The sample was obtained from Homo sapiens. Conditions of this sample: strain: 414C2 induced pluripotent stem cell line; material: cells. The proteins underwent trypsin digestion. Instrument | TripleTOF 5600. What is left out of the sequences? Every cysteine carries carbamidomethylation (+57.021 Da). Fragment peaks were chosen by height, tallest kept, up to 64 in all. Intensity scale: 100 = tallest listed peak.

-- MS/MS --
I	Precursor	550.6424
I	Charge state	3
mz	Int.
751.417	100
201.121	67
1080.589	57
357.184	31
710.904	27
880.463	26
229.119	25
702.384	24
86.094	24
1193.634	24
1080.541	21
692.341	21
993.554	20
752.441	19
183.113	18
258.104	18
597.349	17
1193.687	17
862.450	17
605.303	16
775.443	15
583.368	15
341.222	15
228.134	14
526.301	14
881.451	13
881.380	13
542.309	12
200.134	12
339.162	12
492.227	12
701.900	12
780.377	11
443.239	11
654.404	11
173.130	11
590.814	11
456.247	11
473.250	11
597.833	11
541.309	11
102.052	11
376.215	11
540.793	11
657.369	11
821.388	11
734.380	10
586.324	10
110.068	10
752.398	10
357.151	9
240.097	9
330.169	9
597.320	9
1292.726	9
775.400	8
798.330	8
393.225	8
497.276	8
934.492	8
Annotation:
L/I immonium	86.094
a2	201.121
int. QV	228.134
b2	229.119
int. SLE	330.169
b3-H2O	339.162
int. QVL	341.222
b3	357.184
y6++	376.215
b4	456.247
int. EPQH	492.227
y8++	497.276
y4	526.301
y9++	540.793
y10++	597.320
y12-H2O++	701.900
y12-NH3++	702.384
y12++	710.904
y6-NH3	734.380
y6	751.417
y13++	775.400
y7-H2O	862.450
y7	880.463
b8-NH3	881.451
y8	993.554
y9	1080.589
y10	1193.634
y11	1292.726
Call: VEQVLSLEPQHELK picked at isotope +1 [90%]
Modified residues: none | Elemental formula: C73H121N19O24 | Precursor neutral mass: 1648.905 Da (M+1 peak) | Residues whose order the peaks leave open: P9-Q10, H11-K14